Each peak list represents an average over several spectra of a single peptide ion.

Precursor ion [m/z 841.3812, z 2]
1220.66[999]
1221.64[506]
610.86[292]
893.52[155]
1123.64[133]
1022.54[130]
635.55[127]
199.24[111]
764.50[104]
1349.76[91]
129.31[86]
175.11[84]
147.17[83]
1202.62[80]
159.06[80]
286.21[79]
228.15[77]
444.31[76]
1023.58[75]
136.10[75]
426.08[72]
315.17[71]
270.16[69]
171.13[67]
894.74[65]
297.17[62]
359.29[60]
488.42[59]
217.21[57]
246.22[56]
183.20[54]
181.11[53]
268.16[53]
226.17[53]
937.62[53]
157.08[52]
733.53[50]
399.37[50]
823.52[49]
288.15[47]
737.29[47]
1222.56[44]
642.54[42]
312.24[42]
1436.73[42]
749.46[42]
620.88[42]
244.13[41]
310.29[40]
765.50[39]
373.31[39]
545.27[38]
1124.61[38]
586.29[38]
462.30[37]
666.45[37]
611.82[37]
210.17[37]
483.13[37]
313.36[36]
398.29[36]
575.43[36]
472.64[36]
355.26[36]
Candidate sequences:
- ASSSEPTEEEFELAR, probability 98%
Elemental formula: C70H108N18O30 | Intensity explained: 58% | Bond coverage: 11 of 14 | Residues the ladder does not order: A1-S2, L13-A14
Annotated peaks: 159.06: b2, 175.11: y1, 315.17: b4-H2O, 359.29: y3, 444.31: b5-H2O, 462.30: b5, 488.42: y4, 610.86: y10++, 635.55: y5, 764.50: y6, 765.50: y6 isotope, 893.52: y7, 1022.54: y8, 1023.58: y8 isotope, 1123.64: y9, 1124.61: y9 isotope, 1202.62: y10-H2O, 1220.66: y10, 1221.64: y10 isotope, 1349.76: y11

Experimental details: The analysed material came from Zea mays. Fragmented by HCD. Fragment tolerance: 0.5 m/z.